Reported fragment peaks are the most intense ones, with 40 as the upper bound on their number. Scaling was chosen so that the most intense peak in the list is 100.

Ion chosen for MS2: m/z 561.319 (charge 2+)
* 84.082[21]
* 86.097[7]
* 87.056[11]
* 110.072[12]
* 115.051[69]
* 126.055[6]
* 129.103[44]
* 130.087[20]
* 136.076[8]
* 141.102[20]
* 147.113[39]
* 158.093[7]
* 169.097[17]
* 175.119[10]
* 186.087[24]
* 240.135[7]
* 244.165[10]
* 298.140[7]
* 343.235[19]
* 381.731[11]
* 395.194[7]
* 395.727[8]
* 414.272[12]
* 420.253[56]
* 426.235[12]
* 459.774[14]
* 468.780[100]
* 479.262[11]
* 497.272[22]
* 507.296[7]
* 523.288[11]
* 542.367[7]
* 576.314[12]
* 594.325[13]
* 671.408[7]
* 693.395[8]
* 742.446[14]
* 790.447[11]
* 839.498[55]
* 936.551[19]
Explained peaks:
- 147.113: y1
- 343.235: y3
- 414.272: y4
- 542.367: y5
- 671.408: y6
- 742.446: y7
- 839.498: y8
- 420.253: y8^2
- 936.551: y9
- 468.780: y9^2
- 115.051: b1
- 186.087: b2
- 129.103: y1-H2O
- 130.087: y1-NH3
- 459.774: y9-H2O^2
- 479.262: b10-H2O^2
- 87.056: a1
- 158.093: a2
- 141.102: internal AP-CO
- 169.097: internal AP
- 298.140: internal PAE
- 395.194: internal PPAE
- 426.235: internal PAEK
- 497.272: internal PAEKA
- 523.288: internal PPAEK
- 594.325: internal PPAEKA
- 84.082: K-NH3 immonium
Peptide: (carb)-AAPPAEKAPVK
How sure: very high, 99%
Modified residues: carbamylation on the N-terminus; Elemental formula: C50H84N14O15; Cleavages seen: 9 of 10; Protein: Histone H1.2 (H1-2, P16403); Measured neutral mass: 1120.623 Da; Residues the ladder does not order: P9-V10

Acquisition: The sample was taken from Homo sapiens. Sample details: material: lung tissue; clinical group: lung squamous cell carcinoma tumor; method: label-free LC-MS/MS, Q Exactive, basic reversed-phase fractionation; fraction: bRPLC fraction 11. Fragmentation method: HCD.